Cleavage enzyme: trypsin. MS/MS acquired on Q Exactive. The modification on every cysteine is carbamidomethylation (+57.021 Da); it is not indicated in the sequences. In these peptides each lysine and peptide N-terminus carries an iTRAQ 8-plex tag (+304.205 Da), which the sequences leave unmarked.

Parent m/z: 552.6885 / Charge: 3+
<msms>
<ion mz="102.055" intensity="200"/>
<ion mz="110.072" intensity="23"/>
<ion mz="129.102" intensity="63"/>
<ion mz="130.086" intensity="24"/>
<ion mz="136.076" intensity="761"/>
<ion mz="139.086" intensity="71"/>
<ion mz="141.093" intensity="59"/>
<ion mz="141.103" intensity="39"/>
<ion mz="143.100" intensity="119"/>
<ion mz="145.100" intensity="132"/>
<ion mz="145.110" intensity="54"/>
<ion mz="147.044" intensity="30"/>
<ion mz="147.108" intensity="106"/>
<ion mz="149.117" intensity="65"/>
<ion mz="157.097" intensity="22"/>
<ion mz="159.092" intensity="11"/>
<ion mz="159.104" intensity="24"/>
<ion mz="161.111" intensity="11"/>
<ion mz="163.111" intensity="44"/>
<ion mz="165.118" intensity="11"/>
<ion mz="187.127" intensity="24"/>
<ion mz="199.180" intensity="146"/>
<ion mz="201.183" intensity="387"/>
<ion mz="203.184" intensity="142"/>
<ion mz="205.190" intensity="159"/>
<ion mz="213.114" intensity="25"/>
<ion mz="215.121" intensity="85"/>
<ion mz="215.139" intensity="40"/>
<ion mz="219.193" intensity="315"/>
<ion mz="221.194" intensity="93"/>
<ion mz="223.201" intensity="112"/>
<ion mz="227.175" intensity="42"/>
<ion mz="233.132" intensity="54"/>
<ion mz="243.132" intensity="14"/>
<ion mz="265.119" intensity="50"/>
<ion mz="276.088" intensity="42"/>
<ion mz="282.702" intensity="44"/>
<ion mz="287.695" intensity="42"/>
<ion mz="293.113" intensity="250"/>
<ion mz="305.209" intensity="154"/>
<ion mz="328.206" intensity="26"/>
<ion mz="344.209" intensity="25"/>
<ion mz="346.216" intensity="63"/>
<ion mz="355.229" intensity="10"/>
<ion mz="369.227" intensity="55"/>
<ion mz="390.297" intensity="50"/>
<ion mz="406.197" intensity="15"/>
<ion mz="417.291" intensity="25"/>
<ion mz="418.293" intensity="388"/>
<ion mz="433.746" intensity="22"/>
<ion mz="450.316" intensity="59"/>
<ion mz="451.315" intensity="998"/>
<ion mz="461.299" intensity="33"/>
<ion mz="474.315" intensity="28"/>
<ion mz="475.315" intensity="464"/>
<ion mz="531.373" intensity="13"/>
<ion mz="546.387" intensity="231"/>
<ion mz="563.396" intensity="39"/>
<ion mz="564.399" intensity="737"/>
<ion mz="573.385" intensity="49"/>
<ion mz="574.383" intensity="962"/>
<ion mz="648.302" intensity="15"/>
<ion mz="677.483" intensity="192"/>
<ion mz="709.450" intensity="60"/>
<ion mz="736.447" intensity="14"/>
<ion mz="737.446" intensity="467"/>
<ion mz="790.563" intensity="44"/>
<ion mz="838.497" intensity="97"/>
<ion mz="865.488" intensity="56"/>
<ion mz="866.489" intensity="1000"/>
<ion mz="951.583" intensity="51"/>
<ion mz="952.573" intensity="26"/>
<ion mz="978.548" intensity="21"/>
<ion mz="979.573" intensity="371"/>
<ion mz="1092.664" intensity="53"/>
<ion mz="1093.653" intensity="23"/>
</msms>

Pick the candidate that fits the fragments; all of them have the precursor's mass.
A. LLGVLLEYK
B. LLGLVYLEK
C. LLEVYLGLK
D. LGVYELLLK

Best fit: D

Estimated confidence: high, 99%
Peak annotations:
m/z 102.055: imm. E
m/z 129.102: int(GV-CO)
m/z 136.076: imm. Y
m/z 157.097: int(GV)
m/z 199.180: int(LL-CO)
m/z 215.139: int(EL-CO)
m/z 227.175: int(LL)
m/z 243.132: int(EL)
m/z 265.119: int(YE-CO)
m/z 282.702: y2 2+
m/z 293.113: int(YE)
m/z 305.209: whole tag
m/z 390.297: a1
m/z 406.197: int(YEL)
m/z 418.293: b1
m/z 451.315: y1
m/z 475.315: b2
m/z 546.387: a3
m/z 564.399: y2
m/z 574.383: b3
m/z 677.483: y3
m/z 709.450: a4
m/z 737.446: b4
m/z 790.563: y4
m/z 838.497: a5
m/z 866.489: b5
m/z 979.573: b6
m/z 1092.664: b7